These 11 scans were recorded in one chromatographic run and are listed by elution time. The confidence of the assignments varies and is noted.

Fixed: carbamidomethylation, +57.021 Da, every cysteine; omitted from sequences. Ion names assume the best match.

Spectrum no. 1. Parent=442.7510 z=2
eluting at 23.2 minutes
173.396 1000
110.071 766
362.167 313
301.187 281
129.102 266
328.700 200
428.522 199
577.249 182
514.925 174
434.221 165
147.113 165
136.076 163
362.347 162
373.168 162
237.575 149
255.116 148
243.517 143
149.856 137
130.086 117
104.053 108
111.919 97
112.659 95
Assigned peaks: none made
Candidate sequences: no reliable match

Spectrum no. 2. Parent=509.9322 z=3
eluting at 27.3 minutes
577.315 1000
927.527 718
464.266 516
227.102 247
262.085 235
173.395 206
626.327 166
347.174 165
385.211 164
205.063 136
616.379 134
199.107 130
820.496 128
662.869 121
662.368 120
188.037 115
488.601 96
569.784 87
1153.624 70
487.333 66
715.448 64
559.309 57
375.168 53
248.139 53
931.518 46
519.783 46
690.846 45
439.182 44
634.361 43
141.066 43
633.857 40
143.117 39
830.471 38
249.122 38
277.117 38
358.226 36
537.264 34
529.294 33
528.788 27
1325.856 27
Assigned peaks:
| m/z | ion |
|---|---|
| 487.333 | y4+ |
| 616.379 | y5+ |
| 715.448 | y6+ |
| 358.226 | y6++ |
| 830.471 | y7+ |
| 927.527 | y8+ |
| 464.266 | y8++ |
| 528.788 | y9++ |
| 1153.624 | y10+ |
| 577.315 | y10++ |
| 633.857 | y11++ |
| 662.368 | y12++ |
| 205.063 | b2+ |
| 262.085 | b3+ |
| 375.168 | b4+ |
| 519.783 | y9-H2O++ |
| 141.066 | b2-CH4SO+ |
| 537.264 | b6-CH4SO+ |
| 347.174 | a4+ |
| 488.601 | p-CH4SO+++ |
| 199.107 | int(PE-CO) |
| 227.102 | int(PE) |
| 439.182 | int(PEPD) |
| 529.294 | y9++ iso1 |
| 634.361 | y11++ iso1 |
| 662.869 | y12++ iso1 |
Candidate sequences:
* GM(ox)GLPEPDVEALRK | 99%
Mass error: -1.0 ppm
Bonds covered: 9 of 13
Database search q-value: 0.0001

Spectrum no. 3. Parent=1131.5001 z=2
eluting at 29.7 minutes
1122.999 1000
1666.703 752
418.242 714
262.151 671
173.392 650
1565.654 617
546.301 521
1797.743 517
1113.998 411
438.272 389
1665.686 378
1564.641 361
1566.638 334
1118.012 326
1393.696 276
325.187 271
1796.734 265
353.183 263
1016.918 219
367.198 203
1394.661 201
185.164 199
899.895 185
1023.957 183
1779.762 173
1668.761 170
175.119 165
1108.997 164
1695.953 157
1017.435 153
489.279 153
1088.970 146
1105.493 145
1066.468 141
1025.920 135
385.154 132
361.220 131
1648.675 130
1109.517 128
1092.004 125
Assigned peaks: none made
Candidate sequences: no peptide assigned

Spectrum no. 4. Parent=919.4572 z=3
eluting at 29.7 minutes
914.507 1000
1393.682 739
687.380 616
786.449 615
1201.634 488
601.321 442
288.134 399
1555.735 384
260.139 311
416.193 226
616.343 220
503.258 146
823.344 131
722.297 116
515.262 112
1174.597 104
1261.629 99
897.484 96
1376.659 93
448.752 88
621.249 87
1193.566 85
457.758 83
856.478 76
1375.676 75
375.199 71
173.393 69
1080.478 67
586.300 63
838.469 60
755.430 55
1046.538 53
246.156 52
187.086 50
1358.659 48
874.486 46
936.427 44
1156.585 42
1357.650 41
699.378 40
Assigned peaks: none made
Candidate sequences: none found

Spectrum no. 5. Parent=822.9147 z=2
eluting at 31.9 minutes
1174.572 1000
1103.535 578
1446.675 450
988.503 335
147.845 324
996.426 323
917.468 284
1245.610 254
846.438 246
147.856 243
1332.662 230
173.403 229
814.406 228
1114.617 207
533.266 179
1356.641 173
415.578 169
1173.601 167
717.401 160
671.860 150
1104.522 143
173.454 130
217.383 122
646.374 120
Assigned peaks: none made
Candidate sequences: no peptide assigned

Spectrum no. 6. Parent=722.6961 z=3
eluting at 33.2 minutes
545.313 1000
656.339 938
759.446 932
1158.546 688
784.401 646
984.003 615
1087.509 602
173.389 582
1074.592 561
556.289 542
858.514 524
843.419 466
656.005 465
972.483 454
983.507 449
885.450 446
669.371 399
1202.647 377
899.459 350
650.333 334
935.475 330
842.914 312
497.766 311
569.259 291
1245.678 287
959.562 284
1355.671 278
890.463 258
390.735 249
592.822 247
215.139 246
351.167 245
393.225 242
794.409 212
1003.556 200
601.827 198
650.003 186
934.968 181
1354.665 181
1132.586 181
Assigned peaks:
| m/z | ion |
|---|---|
| 393.225 | y3+ |
| 556.289 | y4+ |
| 669.371 | y5+ |
| 784.401 | y6+ |
| 885.450 | y7+ |
| 972.483 | y8+ |
| 1087.509 | y9+ |
| 1158.546 | y10+ |
| 1354.665 | y12+ |
| 842.914 | y15++ |
| 899.459 | y16++ |
| 934.968 | y17++ |
| 983.507 | y18++ |
| 656.005 | y18+++ |
| 351.167 | b4-H2O+ |
| 794.409 | b8-H2O+ |
| 656.339 | y18+++ iso1 |
| 843.419 | y15++ iso1 |
| 935.475 | y17++ iso1 |
| 984.003 | y18++ iso1 |
| 1355.671 | y12+ iso1 |
Candidate sequences:
* EAPAISKDPVADSTDLYAFR | 99%
Mass error: +1.1 ppm
Bonds covered: 13 of 19
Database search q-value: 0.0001
Further peaks fit a co-eluting peptide: EIQDTVTIPVMAK (2+), giving y5+ 545.313, y7+ 759.446, y8+ 858.514, y9+ 959.562, y10+ 1074.592, y11+ 1202.647

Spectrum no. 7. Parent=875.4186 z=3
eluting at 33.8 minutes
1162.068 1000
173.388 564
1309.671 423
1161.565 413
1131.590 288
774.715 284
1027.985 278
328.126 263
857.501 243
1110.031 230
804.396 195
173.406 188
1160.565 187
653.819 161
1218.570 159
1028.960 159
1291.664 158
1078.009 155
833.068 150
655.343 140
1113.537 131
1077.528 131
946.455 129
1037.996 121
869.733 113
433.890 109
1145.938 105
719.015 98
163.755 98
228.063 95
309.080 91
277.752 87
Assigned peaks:
| m/z | ion |
|---|---|
| 653.819 | y11++ |
| 804.396 | y14++ |
| 946.455 | y16++ |
| 1027.985 | y17++ |
| 1077.528 | y18++ |
| 1161.565 | y20++ |
| 869.733 | p-NH3+++ |
| 1162.068 | y20++ iso1 |
Candidate sequences:
* GASSPAVYFHSVDDREEFAAALER | 90%
Mass error: +1.4 ppm
Bonds covered: 6 of 23
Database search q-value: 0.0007

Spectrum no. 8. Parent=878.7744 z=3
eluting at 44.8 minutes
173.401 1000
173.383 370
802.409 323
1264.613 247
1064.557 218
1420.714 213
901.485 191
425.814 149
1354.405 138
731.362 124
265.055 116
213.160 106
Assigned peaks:
| m/z | ion |
|---|---|
| 731.362 | y6+ |
| 802.409 | y7+ |
| 901.485 | y8+ |
| 1064.557 | y9+ |
| 1264.613 | y11+ |
| 1420.714 | y13+ |
| 213.160 | int(LV) |
Candidate sequences:
* EILVAAAGDGMSVGVAEYVAQEELGR | 60%

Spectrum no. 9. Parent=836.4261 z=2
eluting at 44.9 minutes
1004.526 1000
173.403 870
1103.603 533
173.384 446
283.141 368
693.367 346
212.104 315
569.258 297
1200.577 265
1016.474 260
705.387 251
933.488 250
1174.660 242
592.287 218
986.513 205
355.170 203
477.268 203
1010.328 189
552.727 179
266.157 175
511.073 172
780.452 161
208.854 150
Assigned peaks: none made
Candidate sequences: not identified

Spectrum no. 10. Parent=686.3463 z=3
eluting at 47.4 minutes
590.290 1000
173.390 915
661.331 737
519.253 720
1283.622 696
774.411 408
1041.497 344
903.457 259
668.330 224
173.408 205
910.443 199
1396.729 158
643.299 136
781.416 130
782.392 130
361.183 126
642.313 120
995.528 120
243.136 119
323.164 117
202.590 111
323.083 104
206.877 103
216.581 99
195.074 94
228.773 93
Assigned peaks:
| m/z | ion |
|---|---|
| 361.183 | y3+ |
| 519.253 | y5+ |
| 590.290 | y6+ |
| 661.331 | y7+ |
| 774.411 | y8+ |
| 903.457 | y9+ |
| 668.330 | b6+ |
| 781.416 | b7+ |
| 910.443 | b8+ |
| 1041.497 | b9+ |
| 1283.622 | b11+ |
| 642.313 | b11++ |
| 243.136 | int(LE) |
Candidate sequences:
* (pyro)-QKDALEIEMLELAASAADR | 99%
Mass error: +1.2 ppm
Bonds covered: 10 of 18
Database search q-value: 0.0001

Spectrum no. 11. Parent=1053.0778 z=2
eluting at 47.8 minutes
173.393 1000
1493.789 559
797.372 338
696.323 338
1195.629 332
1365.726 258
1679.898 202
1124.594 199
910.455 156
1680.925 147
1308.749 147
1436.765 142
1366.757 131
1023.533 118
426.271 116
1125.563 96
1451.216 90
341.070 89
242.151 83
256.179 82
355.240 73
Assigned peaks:
| m/z | ion |
|---|---|
| 696.323 | y6+ |
| 797.372 | y7+ |
| 910.455 | y8+ |
| 1023.533 | y9+ |
| 1124.594 | y10+ |
| 1195.629 | y11+ |
| 1365.726 | y13+ |
| 1436.765 | y14+ |
| 1493.789 | y15+ |
| 1679.898 | y17+ |
| 242.151 | b3+ |
| 355.240 | b4+ |
| 426.271 | b5+ |
Candidate sequences:
* AGLLASVGAGIATLITPSDYSK | 99%
Mass error: -0.3 ppm
Bonds covered: 12 of 21
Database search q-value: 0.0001

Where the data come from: Origin (species): Ferrimicrobium acidiphilum DSM 19497. The sample: run type: fraction series; strain: DSM 19497; material: cells; fraction: basic reverse phase fraction 08. Digestion was done with trypsin. Acquisition details: instrument Orbitrap Fusion, fragmentation HCD.